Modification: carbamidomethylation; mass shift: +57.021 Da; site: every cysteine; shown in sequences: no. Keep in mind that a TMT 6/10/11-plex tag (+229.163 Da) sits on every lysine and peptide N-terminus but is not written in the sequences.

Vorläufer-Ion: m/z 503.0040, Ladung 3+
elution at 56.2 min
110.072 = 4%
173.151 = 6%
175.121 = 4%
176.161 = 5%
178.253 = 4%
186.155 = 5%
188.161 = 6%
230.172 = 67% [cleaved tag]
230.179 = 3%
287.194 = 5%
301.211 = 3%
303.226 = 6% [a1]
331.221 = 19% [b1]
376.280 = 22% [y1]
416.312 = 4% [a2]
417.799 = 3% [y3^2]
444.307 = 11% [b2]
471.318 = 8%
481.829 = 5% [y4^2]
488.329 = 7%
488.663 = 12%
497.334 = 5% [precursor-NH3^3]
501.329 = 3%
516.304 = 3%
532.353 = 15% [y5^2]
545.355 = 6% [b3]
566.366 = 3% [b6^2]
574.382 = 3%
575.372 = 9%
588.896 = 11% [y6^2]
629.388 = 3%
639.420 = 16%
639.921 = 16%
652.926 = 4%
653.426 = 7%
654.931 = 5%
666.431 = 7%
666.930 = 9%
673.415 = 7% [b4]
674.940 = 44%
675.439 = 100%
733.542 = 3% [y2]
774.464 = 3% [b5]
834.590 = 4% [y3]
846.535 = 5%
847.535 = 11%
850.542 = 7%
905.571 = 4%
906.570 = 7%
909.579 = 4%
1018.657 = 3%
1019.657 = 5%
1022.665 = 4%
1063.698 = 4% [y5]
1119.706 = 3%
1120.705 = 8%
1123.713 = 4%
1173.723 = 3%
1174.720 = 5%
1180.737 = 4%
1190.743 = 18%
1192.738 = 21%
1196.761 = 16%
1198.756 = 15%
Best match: TITQTKK - 99%
Modifications: only the fixed ones
Calculated mass: 1505.9750 Da
Matched intensity: 31%
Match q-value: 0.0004
Precursor neutral mass: 1505.990 Da
Stretches of unproven order: none

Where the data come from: The sample was prepared from Desulfitobacterium hafniense DCB-2. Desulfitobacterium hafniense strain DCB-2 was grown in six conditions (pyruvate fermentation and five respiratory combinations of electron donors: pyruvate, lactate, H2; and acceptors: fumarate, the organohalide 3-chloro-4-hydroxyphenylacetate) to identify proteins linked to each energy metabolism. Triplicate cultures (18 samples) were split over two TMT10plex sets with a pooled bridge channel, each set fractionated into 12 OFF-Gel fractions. Conditions of this sample: strain: DCB-2; material: cells; extract: OFF-Gel peptide fraction; fraction: 12. The digesting enzyme was trypsin. Spectra from Orbitrap Fusion Lumos, fragmentation method HCD.